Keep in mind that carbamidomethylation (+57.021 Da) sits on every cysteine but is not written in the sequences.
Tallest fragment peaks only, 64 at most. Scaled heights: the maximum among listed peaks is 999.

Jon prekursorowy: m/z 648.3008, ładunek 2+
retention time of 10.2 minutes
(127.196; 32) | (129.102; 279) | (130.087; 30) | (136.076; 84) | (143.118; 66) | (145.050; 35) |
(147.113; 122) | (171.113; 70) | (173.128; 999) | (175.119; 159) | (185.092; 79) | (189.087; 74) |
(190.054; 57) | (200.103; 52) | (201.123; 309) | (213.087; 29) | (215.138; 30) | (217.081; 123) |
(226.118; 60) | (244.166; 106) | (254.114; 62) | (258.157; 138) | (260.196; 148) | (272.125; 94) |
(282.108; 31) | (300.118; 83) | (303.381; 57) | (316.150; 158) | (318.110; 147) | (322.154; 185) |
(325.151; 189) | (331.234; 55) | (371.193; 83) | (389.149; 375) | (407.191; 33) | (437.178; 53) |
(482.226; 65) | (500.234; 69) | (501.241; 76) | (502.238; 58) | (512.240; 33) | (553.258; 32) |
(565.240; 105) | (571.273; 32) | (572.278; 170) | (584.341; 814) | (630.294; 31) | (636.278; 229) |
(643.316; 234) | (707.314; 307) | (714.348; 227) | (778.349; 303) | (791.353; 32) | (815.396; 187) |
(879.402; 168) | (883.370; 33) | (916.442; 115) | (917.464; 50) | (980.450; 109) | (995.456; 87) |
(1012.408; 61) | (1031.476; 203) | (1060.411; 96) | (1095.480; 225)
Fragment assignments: {"173.128": "a2", "175.119": "y1", "201.123": "b2", "258.157": "y2-CH4SO", "316.150": "b3", "322.154": "y2", "437.178": "y3", "500.234": "b5-H2O", "501.241": "y4-CH4SO", "565.240": "y4", "571.273": "b6-H2O", "572.278": "y5-CH4SO", "636.278": "y5", "643.316": "y6-CH4SO", "707.314": "y6", "714.348": "y7-CH4SO", "778.349": "y7", "815.396": "y8-CH4SO", "879.402": "y8", "980.450": "y9", "1031.476": "y10-CH4SO", "1095.480": "y10"}
Assignment: SIDTTAAAQDM[+15.9949]R, probability 99%
Monoisotopic mass: 1294.5823 Da
Precursor mass error: +3.6 ppm
Intensity explained: 53%
Protein: Myosin-10 (Myh10, A0A2B4SU04)
Protein positions: 1213-1224
Organism: Stylophora pistillata
Precursor neutral mass: 1294.587 Da
Termini: one end was not made by the enzyme
Order not shown by the fragments: S1-I2

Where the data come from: Peptides were produced with trypsin as the protease. The spectra were recorded with HCD fragmentation.